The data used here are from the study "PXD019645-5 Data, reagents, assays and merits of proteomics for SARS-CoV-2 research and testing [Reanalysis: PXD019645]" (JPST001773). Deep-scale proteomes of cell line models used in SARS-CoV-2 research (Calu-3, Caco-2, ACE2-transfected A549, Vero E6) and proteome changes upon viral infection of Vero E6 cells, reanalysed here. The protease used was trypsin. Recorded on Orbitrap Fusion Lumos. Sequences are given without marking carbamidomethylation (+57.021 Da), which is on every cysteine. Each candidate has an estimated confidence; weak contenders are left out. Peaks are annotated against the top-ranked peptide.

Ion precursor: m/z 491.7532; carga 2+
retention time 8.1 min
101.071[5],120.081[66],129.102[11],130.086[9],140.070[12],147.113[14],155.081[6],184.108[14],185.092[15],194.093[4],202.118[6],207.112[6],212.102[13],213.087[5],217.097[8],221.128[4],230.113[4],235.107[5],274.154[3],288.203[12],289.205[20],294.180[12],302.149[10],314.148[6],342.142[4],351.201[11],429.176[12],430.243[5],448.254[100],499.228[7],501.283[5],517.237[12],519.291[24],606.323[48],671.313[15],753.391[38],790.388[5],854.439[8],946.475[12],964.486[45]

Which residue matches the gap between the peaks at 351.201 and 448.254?
The observed gap, 97.053, agrees with the residue mass of proline (P), 97.053.

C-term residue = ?
Lysine, K.

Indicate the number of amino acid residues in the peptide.
9 residues in total.

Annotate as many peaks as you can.
y1 +K (147.113) | y2 +F (294.180) | y3 +G (351.201) | y4 +P (448.254) | y5 +A (519.291) | y6 +S (606.323) | y7 +F (753.391) | y8 +T (854.439) | b2 +QT (230.113) | y1-18 (129.102) | y1-17 (130.086) | y4-18 (430.243) | b2-18 (212.102) | b2-17 (213.087) | b5-18 (517.237) | b7-18 (671.313) | a1 (101.071) | a2 (202.118) | int. PG (155.081) | int. FS-28 (207.112) | int. FS-18 (217.097) | int. FS (235.107) | int. PGF (302.149) | imm F (120.081)

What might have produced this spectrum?
QTFSAPGFK (prob. 99%)